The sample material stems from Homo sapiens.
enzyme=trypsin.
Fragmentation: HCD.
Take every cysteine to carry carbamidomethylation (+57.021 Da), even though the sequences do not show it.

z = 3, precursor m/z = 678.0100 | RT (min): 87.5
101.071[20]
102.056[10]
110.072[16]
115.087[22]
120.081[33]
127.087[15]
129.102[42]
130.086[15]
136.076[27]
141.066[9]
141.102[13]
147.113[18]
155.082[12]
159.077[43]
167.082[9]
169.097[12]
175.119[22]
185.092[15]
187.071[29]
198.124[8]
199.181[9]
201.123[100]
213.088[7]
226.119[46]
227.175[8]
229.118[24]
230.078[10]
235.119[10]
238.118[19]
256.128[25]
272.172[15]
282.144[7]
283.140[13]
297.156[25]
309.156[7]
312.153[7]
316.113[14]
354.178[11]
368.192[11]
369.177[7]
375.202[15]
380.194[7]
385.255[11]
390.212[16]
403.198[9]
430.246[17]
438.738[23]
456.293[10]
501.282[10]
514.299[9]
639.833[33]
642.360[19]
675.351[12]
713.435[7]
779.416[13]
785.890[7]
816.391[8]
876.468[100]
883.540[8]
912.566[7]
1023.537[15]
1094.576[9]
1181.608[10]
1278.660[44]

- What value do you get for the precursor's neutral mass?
  Neutral mass: 2031.008 Da; formula: (m/z − 1.00728) × 3.

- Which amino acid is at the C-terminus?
  Arginine, symbol R.

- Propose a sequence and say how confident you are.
  DITGPQAAPSAFPHQELPR, probability 99%

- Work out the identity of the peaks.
  - 175.119: y1
- 272.172: y2
- 385.255: y3
- 514.299: y4
- 642.360: y5
- 779.416: y6
- 390.212: y6²⁺
- 876.468: y7
- 438.738: y7²⁺
- 1023.537: y8
- 1094.576: y9
- 1181.608: y10
- 1278.660: y11
- 639.833: y11²⁺
- 675.351: y12²⁺
- 229.118: b2
- 312.153: b3-H2O
- 369.177: b4-H2O
- 201.123: a2
- 127.087: int(GP-CO)
- 141.066: int(TG-H2O)
- 141.102: int(AP-CO)
- 155.082: int(GP)
- 159.077: int(TG)
- 167.082: int(PS-H2O)
- 169.097: int(AP)
- 185.092: int(PS)
- 198.124: int(PQ-CO)
- 226.119: int(PQ)
- 235.119: int(PH)
- 238.118: int(TGP-H2O)
- 256.128: int(TGP)
- 283.140: int(GPQ)
- 297.156: int(PQA)
- 354.178: int(GPQA)
- 368.192: int(PQAA)
- 403.198: int(PSAF)
- 101.071: imm(Q)
- 102.056: imm(E)
- 110.072: imm(H)
- 120.081: imm(F)